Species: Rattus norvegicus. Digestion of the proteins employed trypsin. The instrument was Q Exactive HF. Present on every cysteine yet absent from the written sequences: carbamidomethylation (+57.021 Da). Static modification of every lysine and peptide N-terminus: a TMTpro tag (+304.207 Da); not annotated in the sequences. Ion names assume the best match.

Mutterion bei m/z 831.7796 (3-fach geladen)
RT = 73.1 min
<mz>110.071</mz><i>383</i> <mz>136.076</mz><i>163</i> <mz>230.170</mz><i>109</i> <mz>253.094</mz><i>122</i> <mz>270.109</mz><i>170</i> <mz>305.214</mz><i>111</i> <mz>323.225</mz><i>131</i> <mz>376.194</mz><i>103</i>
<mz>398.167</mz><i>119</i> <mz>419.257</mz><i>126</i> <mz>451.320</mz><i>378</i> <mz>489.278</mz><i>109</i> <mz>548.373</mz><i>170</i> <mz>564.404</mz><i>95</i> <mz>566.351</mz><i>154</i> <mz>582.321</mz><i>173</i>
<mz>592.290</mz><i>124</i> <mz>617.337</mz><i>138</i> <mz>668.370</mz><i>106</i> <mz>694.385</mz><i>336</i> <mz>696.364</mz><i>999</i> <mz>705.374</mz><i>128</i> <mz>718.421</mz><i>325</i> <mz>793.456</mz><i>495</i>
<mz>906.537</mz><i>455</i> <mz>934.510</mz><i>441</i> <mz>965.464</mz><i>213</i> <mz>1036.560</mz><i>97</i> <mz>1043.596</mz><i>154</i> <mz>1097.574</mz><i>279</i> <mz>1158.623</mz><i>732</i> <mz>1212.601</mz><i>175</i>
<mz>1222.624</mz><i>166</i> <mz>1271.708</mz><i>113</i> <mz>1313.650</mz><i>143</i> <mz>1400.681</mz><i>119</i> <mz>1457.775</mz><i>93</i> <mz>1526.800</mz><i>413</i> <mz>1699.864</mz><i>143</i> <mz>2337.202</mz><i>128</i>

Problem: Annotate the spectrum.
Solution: y1 +K 451.320, y2 +D 566.351, y7 1036.560, y9 +GE 1222.624, b3 +FNQ 694.385, b4 +V 793.456, b5 +L 906.537, b6 +H 1043.596, b7 +D 1158.623, b8 +I 1271.708, b10 +GE 1457.775, int HD 253.094, imm. H 110.071, cleaved tag 305.214

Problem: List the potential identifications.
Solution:
- FNQVLHDIGENEGGIDK | confident

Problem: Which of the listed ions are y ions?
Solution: y1, y2, y7 and y9.

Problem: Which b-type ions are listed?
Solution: b3, b4, b5, b6, b7, b8 and b10.

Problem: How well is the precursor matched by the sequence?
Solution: Calculated m/z 831.7792 implies an error of +0.5 ppm.

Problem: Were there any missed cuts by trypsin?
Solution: None were missed.